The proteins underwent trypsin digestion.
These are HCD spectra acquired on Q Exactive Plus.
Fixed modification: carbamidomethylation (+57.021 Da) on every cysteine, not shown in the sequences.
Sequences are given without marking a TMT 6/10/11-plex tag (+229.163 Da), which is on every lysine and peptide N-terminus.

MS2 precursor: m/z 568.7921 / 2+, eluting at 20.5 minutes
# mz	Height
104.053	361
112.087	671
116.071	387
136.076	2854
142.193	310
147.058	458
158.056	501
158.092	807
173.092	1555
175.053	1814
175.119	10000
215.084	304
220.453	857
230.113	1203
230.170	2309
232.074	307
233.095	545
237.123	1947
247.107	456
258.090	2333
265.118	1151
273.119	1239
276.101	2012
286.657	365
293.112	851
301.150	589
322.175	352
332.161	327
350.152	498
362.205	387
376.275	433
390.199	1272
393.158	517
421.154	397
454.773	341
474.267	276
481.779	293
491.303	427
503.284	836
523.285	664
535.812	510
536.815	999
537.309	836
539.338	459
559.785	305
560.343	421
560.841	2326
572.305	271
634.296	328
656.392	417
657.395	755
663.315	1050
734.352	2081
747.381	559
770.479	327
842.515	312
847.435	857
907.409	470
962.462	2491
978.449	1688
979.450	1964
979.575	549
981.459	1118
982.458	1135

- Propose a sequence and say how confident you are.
  CICAIDR
Confidence: almost certain, 99%

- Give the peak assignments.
  immonium R-NH3 = 112.087 | y1-NH3 = 158.092 | y1 = 175.119 | whole tag = 230.170 | y2-NH3 = 273.119 | a1 = 362.205 | b1 = 390.199 | y4 = 474.267 | b2 = 503.284 | prec-H2O++ = 559.785 | y5 = 634.296 | b3 = 663.315 | b4 = 734.352 | y6 = 747.381 | b5 = 847.435 | b6 = 962.462